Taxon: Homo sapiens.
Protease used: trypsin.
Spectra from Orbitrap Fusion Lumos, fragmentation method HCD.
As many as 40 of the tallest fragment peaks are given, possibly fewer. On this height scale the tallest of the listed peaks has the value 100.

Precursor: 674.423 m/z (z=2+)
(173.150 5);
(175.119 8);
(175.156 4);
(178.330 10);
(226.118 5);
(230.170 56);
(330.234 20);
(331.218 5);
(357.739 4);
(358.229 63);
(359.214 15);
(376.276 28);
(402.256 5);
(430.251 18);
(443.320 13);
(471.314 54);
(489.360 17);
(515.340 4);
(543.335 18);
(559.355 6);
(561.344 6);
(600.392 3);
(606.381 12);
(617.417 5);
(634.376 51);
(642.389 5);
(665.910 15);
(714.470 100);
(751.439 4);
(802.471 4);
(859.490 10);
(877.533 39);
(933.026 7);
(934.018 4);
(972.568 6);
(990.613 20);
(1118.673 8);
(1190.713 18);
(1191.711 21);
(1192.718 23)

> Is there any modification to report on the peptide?
Yep: a TMT 6/10/11-plex tag on the N-terminus and a TMT 6/10/11-plex tag on K7.

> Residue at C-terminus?
Lysine (K)

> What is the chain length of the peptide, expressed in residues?
Number of residues: 7.

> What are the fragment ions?
  226.118 internal PQ
  230.170 intact tag
  330.234 a1
  357.739 y4^2+
  358.229 b1
  376.276 y1
  443.320 a2
  471.314 b2
  489.360 y2
  600.392 y3-NH3
  606.381 a3
  617.417 y3
  634.376 b3
  665.910 precursor-NH3^2+
  714.470 y4
  859.490 b5
  877.533 y5
  972.568 b6
  990.613 y6

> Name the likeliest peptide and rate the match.
1. (+229.16)-QIYPQLK(+229.16) (0.99)

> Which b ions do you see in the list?
b1, b2, b3, b5 and b6.